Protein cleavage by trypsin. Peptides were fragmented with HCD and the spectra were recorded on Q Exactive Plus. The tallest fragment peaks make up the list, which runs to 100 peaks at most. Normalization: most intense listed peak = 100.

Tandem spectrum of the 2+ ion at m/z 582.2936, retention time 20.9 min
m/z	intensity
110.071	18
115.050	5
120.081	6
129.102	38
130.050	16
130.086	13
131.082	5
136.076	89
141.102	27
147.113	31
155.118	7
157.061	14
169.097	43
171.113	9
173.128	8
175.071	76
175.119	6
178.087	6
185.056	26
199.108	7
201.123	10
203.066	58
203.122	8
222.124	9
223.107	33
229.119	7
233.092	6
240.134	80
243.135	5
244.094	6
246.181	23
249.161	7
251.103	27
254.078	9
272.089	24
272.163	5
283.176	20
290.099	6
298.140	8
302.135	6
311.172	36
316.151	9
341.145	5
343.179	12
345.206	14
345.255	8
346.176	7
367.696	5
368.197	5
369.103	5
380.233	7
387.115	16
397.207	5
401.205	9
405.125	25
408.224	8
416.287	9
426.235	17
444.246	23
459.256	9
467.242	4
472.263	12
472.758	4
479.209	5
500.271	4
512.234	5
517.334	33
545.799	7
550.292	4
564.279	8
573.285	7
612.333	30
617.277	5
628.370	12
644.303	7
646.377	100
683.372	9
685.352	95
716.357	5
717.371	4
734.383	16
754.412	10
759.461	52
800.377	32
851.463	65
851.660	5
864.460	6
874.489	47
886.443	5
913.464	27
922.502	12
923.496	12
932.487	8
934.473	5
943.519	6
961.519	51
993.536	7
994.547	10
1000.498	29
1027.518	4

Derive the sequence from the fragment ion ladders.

With a charge of 2+, the precursor at m/z 582.2936 amounts to 1162.573 Da as a neutral molecule.

y ions, from the C-terminus, starting at water plus a proton (19.018):
y1 147.113: +128.095 = K
y2 246.181: +99.068 = V
y4 416.287: +170.106 = a gap that could be A + V, or G + L/I
y5 517.334: +101.047 = T
y6 646.377: +129.043 = E
y7 759.461: +113.084 = L/I
y8 874.489: +115.028 = D
y9 961.519: +87.030 = S
Step from the final y ion to the whole peptide (MH+): 202.06 = a gap that could be A + M, or D + S

The b-ion series, read from the N-terminus, with a start of 1.007 (one proton):
b2 203.066: +202.059 = a gap that could be A + M, or D + S
b3 290.099: +87.033 = S
b4 405.125: +115.026 = D

Partial sequence: [202.059 Da]SDLET[170.106 Da]VK. Any L could be I.

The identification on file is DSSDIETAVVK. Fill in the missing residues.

202.059: DS, 202.059 by calculation
170.106: AV, 170.106 by calculation
Calculated mass 1162.572 Da; observed 1162.573 Da.

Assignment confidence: almost certain
Matched peaks: y6 at 646.377; a2 at 175.071; b2 at 203.066; y7 at 759.461; y9 at 961.519; y8 at 874.489; y1-H2O at 129.102; y5 at 517.334; y1 at 147.113; b2-H2O at 185.056; b4 at 405.125; b3-H2O at 272.089; y2 at 246.181; b4-H2O at 387.115; y1-NH3 at 130.086; y9-H2O++ at 472.263; y6-H2O at 628.370; int SDI at 316.151; int ETAV at 401.205; y4 at 416.287; int SDI-H2O at 298.140; parent-H2O++ at 573.285; y7++ at 380.233; b3 at 290.099; y9-H2O at 943.519; int ETA at 302.135; int TAV at 272.163